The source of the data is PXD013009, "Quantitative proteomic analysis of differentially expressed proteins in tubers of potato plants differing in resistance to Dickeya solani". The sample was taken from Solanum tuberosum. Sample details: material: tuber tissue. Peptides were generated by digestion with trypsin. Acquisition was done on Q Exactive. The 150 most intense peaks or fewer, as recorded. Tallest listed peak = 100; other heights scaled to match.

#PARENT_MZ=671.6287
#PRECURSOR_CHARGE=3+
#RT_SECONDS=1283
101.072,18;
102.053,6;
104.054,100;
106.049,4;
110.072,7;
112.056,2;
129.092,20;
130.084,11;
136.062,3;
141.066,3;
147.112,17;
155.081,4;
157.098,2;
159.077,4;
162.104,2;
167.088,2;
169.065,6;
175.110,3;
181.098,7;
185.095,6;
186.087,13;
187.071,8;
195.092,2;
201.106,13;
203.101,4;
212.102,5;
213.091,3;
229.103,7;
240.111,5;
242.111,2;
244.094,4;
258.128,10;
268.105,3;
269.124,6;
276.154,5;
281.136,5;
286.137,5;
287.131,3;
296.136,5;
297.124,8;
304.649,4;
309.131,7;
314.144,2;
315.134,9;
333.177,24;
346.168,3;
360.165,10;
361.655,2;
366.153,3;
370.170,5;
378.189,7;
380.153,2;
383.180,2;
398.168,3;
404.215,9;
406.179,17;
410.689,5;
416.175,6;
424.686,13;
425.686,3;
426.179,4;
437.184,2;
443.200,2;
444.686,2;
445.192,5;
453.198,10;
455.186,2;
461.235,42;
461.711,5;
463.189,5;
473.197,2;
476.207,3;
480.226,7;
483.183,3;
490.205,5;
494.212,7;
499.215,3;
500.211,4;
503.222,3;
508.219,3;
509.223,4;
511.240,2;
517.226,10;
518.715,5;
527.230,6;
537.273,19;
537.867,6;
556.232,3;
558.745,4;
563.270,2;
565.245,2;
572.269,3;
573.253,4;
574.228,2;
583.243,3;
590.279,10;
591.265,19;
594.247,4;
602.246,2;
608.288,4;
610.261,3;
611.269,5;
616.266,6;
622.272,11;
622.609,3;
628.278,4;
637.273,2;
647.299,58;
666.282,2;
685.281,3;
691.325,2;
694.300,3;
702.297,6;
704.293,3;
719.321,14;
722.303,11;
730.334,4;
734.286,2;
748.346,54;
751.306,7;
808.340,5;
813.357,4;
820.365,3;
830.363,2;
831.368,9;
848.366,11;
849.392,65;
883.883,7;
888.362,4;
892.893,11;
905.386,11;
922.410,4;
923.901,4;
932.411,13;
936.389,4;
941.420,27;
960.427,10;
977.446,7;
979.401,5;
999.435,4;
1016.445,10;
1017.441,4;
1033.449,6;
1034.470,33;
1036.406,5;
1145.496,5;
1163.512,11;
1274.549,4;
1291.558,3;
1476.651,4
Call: MPGGGHGQQEGQTTGEGAGEK
Confidence in the match: very strong
Not ruled out: none close
Elemental formula: C79H125N27O33S
Error: -0.6 ppm
Share of listed intensity explained: 59%
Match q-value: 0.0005
Neutral mass: 2011.864 Da
Fragment ions:
immonium E: 102.053
immonium M: 104.054
immonium H: 110.072
y1-NH3: 130.084
internal TG-H2O: 141.066
y1: 147.112
internal PG: 155.081
internal TG: 159.077
internal GQ: 186.087
internal EG: 187.071
a2: 201.106
internal TT: 203.101
internal PGG: 212.102
b2: 229.103
internal GEG: 244.094
a3: 258.128
internal PGGG: 269.124
y2: 276.154
y6-NH3 2+: 287.131
internal GGGH: 309.131
internal GQQ: 314.144
y3: 333.177
b8 2+: 361.655
y4: 404.215
internal PGGGH: 406.179
internal EGQT: 416.175
y5: 461.235
y10-H2O 2+: 480.226
b10 2+: 490.205
y11-NH3 2+: 509.223
b11 2+: 518.715
y6-H2O: 572.269
y6-NH3: 573.253
b12-NH3 2+: 574.228
y6: 590.279
b7: 594.247
y7: 647.299
b8-H2O: 704.293
b8: 722.303
y8-H2O: 730.334
y8: 748.346
y9: 849.392
y19-H2O 2+: 883.883
y19 2+: 892.893
y20-H2O 2+: 932.411
y20 2+: 941.420
y10-NH3: 960.427
y10: 977.446
b10: 979.401
y11: 1034.470
y12-H2O: 1145.496
y12: 1163.512
y13-NH3: 1274.549
y13: 1291.558
y15: 1476.651